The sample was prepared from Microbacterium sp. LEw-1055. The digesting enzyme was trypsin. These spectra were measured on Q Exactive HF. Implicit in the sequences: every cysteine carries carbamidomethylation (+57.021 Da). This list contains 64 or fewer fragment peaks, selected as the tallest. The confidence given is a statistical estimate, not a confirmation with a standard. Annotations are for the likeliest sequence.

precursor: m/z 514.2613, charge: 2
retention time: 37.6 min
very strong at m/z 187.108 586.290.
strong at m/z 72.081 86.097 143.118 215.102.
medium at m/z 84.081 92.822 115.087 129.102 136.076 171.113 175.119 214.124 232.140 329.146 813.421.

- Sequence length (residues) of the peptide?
  The peptide is 11 residues long.

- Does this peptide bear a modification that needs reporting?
  No, there is none to report.

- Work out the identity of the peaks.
  y1 +R (175.119); y2 +G (232.140); y6 (586.290); y9 +GGL (813.421); b2 +DV (215.102); b4 +GG (329.146); a2 (187.108); GL-CO internal (143.118); GL internal (171.113); Imm-V (72.081); Imm-L/I (86.097)

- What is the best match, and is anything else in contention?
  DVGGLPAGEGR
Estimated probability: 99%

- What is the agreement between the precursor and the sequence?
  Taking 514.2620 as the calculated m/z, the error equals -1.3 ppm.

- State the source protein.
  Protein tyrosine phosphatase (NS220_15480, A0A147ETX8, Microbacterium testaceum), residues 13 to 23.